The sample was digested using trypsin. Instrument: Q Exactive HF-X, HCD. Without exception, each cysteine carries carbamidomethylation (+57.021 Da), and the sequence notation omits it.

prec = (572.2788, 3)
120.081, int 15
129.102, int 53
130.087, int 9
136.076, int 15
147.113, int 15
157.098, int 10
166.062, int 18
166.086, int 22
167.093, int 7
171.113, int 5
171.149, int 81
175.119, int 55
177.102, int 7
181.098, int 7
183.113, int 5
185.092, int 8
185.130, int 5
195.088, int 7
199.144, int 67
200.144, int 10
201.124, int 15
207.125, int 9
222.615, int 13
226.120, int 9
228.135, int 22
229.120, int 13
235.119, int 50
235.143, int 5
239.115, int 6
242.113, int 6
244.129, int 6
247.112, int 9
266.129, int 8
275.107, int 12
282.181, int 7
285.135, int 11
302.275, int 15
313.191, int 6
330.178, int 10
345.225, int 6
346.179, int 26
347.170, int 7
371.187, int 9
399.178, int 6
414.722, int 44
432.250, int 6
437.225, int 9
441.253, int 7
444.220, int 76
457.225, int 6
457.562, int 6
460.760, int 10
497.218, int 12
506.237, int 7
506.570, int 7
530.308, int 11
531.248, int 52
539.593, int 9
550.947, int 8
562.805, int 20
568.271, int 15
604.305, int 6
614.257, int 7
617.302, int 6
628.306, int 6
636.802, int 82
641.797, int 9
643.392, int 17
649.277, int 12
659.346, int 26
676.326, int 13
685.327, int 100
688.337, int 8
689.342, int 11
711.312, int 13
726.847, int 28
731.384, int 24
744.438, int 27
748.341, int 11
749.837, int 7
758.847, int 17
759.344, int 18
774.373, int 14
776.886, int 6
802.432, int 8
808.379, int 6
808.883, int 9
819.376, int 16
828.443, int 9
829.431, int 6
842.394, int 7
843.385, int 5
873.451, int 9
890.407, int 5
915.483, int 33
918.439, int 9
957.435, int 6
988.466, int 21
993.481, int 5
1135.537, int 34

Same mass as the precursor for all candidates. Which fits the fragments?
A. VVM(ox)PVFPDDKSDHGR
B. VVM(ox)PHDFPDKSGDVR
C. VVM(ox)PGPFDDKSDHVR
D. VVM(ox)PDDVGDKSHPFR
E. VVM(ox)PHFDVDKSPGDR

VVM(ox)PHFDVDKSPGDR, labeled E.

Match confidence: confident
Peak labels: y12++ = 685.33 | y11++ = 636.80 | a2+ = 171.15 | y4+ = 444.22 | b2+ = 199.14 | y1+ = 175.12 | y5+ = 531.25 | internal PH = 235.12 | y10+ = 1135.54 | y13-CH4SO++ = 726.85 | y6+ = 659.35 | b3+ = 346.18 | y9+ = 988.47 | y13++ iso1 = 759.34 | y13++ = 758.85 | F immonium = 120.08 | y10++ = 568.27 | y7+ = 774.37 | internal PHFDVD = 711.31 | b12-NH3++ = 676.33 | y4++ = 222.62 | internal HF = 285.14 | internal SP-CO = 157.10 | y6++ = 330.18 | internal PH-CO = 207.13 | internal VM(ox) = 247.11 | y8++ = 437.23 | y14++ iso1 = 808.88 | precursor-CH4SO+++ = 550.95 | internal SP = 185.09 | y5++ = 266.13 | y3+ = 347.17 | b3-CH4SO+ = 282.18 | y13-H2O++ = 749.84 | b7+ = 842.39 | internal SPG = 242.11 | internal DK = 244.13 | y14++ = 808.38